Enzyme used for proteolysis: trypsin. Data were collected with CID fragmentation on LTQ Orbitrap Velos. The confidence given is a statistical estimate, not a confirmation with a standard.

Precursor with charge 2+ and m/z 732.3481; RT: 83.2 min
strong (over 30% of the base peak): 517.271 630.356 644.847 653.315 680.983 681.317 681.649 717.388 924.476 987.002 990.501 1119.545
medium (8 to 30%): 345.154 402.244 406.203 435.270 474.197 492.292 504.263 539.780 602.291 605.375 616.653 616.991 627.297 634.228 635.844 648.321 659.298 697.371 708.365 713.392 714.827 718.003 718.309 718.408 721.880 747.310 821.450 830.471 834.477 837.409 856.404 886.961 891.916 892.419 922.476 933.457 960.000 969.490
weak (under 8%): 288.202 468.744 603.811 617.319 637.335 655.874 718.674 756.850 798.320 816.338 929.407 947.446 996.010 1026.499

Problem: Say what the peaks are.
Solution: y2 288.202, b3 345.154, y3 402.244, b4 474.197, y4 517.271, y5 630.356, b6 634.228, y11^2+ 653.315, y6 717.388, b7 747.310, b8-18 816.338, y7 830.471, y9 990.501, y10 1119.545

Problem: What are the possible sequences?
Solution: TGWEGCLSLDNLR (0.99)

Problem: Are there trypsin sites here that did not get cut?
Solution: None present.

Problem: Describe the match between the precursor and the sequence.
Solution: The computed m/z is 732.3510; the error is therefore -4.0 ppm.

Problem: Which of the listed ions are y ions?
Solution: y2, y3, y4, y5, y6, y7, y9, y10 and y11.